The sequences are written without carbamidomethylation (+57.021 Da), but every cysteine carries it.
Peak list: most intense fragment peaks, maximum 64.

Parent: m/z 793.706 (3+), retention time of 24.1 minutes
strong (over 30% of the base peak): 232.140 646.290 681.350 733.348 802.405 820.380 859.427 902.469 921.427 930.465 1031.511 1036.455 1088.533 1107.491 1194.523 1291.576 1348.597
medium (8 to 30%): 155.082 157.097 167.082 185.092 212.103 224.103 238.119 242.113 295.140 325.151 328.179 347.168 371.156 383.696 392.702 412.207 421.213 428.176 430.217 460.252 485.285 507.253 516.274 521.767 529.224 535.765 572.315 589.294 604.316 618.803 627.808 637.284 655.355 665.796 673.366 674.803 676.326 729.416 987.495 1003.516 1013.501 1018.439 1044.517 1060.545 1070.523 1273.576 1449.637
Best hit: RASGLSTEGATGPSADTSGSELDGR (99%)
Modifications: none | Elemental formula: C93H155N31O42 | Share of listed intensity explained: 86% | Bond coverage: 19 of 24 | Observed mass: 2378.096 Da
What each peak is: 1036.455 -> y10 | 1088.533 -> b12 | 930.465 -> b10 | 733.348 -> y7 | 820.380 -> y8 | 921.427 -> y9 | 232.140 -> y2 | 1031.511 -> b11 | 859.427 -> b9 | 1291.576 -> y13 | 646.290 -> y13^2 | 802.405 -> b8 | 1107.491 -> y11 | 902.469 -> a10 | 1348.597 -> y14 | 1194.523 -> y12 | 1003.516 -> a11 | 371.156 -> PSAD internal | 673.366 -> b7 | 485.285 -> b5 | 535.765 -> b12-H2O^2 | 676.326 -> y6 | 572.315 -> b6 | 507.253 -> b11-H2O^2 | 637.284 -> y13-H2O^2 | 430.217 -> b9^2 | 347.168 -> y3 | 674.803 -> y14^2 | 460.252 -> y4 | 224.103 -> GPS-H2O internal | 392.702 -> b8-H2O^2 | 589.294 -> y5 | 1060.545 -> a12 | 1013.501 -> b11-H2O | 1018.439 -> y10-H2O | 1070.523 -> b12-H2O | 185.092 -> PS internal | 1273.576 -> y13-H2O | 155.082 -> GP internal | 242.113 -> GPS internal | 627.808 -> b14-H2O^2 | 655.355 -> b7-H2O | 157.097 -> PS-CO internal | 421.213 -> b9-H2O^2 | 1449.637 -> y15 | 167.082 -> PS-H2O internal | 665.796 -> y14-H2O^2 | 328.179 -> b7-H2O^2

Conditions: These are HCD spectra. No biological sample was used; the peptides were synthesised.